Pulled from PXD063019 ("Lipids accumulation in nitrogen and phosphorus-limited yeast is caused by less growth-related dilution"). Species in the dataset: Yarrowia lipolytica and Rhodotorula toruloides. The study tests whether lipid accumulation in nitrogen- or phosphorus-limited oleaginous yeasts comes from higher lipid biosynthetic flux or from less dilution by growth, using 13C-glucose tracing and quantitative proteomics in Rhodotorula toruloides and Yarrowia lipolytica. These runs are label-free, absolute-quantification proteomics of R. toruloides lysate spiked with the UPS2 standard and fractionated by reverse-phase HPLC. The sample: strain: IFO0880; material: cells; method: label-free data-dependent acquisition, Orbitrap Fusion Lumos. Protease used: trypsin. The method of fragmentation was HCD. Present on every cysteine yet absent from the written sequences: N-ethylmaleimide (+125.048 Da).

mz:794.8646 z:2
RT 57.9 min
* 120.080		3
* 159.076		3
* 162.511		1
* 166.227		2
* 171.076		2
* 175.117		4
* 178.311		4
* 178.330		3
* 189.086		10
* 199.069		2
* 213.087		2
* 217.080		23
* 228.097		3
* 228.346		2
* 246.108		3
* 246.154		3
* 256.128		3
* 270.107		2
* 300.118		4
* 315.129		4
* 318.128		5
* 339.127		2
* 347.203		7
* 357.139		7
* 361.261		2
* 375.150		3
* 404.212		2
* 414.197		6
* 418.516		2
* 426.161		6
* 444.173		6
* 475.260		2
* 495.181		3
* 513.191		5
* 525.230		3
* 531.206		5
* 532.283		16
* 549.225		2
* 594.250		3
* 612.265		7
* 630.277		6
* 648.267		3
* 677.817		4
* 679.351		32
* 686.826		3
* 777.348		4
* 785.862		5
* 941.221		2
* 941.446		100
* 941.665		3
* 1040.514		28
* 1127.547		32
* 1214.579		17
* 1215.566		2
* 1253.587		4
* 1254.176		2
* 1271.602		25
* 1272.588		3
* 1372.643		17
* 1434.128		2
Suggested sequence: SETGSSVFDFGQTAR
Posterior probability: 99%
Formula: C67H101N19O26
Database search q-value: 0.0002
Observed mass: 1587.715 Da
Fragment assignments: 120.080 [imm(F)] | 159.076 [internal TG] | 175.117 [y1] | 189.086 [a2] | 199.069 [b2-H2O] | 217.080 [b2] | 228.097 [internal TGS-H2O] | 246.108 [internal TGS] | 246.154 [y2] | 300.118 [b3-H2O] | 318.128 [b3] | 347.203 [y3] | 357.139 [b4-H2O] | 375.150 [b4] | 444.173 [b5-H2O] | 475.260 [y4] | 531.206 [b6-H2O] | 532.283 [y5] | 630.277 [b7-H2O] | 677.817 [y13-H2O²⁺] | 679.351 [y6] | 686.826 [y13²⁺] | 777.348 [b8-H2O] | 785.862 [parent-H2O²⁺] | 941.446 [y8] | 1040.514 [y9] | 1127.547 [y10] | 1214.579 [y11] | 1253.587 [y12-H2O] | 1271.602 [y12] | 1372.643 [y13]